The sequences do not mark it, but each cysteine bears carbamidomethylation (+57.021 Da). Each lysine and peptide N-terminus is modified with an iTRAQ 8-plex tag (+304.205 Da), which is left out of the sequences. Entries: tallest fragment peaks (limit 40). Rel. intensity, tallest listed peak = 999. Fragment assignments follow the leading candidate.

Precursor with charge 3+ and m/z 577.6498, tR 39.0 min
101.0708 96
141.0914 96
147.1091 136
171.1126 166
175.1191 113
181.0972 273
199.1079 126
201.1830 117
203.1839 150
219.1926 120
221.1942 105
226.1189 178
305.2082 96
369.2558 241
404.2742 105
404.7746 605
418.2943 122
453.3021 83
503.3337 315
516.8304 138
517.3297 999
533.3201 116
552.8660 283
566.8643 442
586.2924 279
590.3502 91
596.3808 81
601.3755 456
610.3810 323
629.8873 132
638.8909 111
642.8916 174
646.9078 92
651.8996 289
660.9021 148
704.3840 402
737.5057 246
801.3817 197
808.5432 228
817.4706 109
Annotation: y1+ at 175.12, y5+ at 586.29, y7+ at 801.38, b1+ at 418.29, b2+ at 533.32, b3+ at 590.35, b4+ at 704.38, b5+ at 817.47, imm. Q at 101.07
Match: LDGNLLSQPGQER (0.99)
Molecular formula: C66[13C]7H123N22[15N]O25; Bond coverage: 8 of 12; Neutral mass: 1729.928 Da; Order not shown by the fragments: S7-Q8, P9-E12

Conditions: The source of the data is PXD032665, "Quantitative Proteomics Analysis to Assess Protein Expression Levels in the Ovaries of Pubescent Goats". The sample material stems from Capra hircus. Cleavage enzyme: trypsin. Tandem mass spectra were obtained on Q Exactive HF.